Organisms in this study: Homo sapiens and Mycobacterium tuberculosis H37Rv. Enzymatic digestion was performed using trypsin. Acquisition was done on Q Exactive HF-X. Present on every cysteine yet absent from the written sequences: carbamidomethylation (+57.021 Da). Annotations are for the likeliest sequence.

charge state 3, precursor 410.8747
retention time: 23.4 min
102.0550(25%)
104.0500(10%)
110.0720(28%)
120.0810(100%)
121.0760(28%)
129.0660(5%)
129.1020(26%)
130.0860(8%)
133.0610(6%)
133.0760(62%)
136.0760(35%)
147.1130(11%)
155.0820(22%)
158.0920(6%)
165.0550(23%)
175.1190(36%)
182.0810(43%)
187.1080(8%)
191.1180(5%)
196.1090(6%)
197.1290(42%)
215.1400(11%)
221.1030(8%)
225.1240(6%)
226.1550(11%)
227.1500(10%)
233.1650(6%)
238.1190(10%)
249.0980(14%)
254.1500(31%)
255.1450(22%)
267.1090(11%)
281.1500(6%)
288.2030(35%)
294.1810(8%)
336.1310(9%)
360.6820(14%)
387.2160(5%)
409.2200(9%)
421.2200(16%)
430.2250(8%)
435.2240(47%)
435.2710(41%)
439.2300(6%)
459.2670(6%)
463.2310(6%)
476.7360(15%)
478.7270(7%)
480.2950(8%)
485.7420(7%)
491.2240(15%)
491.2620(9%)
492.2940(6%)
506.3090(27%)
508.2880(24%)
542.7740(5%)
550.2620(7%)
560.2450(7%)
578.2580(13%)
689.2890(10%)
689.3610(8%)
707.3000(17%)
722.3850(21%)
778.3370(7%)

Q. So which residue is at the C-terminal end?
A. R = arginine.

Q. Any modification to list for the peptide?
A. The answer is no.

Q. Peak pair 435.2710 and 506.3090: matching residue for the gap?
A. The observed gap, 71.0380, agrees with the residue mass of alanine (A), 71.0371.

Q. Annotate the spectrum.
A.
175.12  y1 +R
288.20  y2 +I
435.27  y3 +F
506.31  y4 +A
722.39  y6 +SE
430.23  y7++ +H
158.09  y1-NH3
421.22  y7-H2O++
485.74  y8-H2O++
542.77  y9-NH3++
225.12  b2-H2O
491.22  b4-H2O
578.26  b5-H2O
707.30  b6-H2O
778.34  b7-H2O
102.06  a1
215.14  a2
110.07  immonium H
120.08  immonium F

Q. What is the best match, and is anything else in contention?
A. ELEHSEAFIR [99%]

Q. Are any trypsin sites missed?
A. It has none.